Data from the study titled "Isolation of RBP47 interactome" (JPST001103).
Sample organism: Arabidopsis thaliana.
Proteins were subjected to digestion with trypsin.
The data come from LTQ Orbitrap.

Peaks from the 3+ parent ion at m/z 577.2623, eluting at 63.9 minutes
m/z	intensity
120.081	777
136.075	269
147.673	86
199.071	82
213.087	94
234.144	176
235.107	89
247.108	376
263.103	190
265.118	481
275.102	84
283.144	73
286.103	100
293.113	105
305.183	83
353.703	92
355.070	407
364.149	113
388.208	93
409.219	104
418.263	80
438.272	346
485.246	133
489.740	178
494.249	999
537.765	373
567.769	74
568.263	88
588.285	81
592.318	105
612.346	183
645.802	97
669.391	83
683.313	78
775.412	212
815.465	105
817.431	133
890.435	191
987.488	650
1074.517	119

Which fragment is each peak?
y2 = 234.144, y3 = 305.183, y4 = 418.263, y6 = 612.346, y7 = 775.412, y7++ = 388.208, y8 = 890.435, y9 = 987.488, y9++ = 494.249, y10 = 1074.517, y10++ = 537.765, y11++ = 588.285, y12++ = 645.802, b2 = 293.113, y9-H2O++ = 485.246, b2-H2O = 275.102, a2 = 265.118, int. PD = 213.087, int. FD-CO = 235.107, int. FD = 263.103, int. FDT = 364.149, int. HLAS = 409.219, int. PDYGHL = 683.313, imm(F) = 120.081, imm(Y) = 136.075

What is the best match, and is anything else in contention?
1. EYFDTSPDYGHLASK [very high, 99%]